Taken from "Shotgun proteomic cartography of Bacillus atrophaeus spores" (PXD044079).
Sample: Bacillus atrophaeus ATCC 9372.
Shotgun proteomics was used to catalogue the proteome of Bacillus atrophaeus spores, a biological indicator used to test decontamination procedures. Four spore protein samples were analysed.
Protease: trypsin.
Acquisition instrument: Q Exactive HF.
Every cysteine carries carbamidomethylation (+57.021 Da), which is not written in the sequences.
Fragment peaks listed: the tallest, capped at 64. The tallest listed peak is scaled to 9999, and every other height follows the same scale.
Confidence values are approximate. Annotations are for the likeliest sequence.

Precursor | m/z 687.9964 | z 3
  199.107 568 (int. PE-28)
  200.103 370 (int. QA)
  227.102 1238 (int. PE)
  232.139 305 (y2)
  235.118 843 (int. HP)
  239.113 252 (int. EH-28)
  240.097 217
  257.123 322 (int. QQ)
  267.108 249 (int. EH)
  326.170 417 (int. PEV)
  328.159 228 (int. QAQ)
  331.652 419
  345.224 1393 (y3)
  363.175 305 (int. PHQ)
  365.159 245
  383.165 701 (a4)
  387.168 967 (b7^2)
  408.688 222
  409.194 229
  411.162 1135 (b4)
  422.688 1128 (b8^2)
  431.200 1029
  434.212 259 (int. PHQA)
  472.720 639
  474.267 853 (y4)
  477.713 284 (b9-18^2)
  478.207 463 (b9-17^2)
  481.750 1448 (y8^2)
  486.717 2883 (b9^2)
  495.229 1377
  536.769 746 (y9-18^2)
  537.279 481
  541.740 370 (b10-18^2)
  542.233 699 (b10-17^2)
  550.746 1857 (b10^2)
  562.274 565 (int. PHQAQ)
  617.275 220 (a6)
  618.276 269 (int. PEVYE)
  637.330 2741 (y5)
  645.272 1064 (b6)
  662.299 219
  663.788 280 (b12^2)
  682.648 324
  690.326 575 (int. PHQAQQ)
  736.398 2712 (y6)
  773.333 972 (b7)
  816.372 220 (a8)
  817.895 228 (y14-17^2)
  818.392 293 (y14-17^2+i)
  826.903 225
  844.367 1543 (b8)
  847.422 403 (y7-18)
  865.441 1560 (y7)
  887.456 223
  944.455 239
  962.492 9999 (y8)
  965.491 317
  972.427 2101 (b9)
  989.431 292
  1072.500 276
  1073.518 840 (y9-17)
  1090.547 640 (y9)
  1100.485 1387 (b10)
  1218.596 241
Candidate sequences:
1. GSEHPHQAQQPEVYELRG: 0.99
PTMs: none
Molecular formula: C88H132N28O30
Theoretical neutral mass: 2060.9664 Da
Error: +0.5 ppm
Share of listed intensity explained: 87%
Taxon: Bacillus atrophaeus
Neutral mass: 2060.967 Da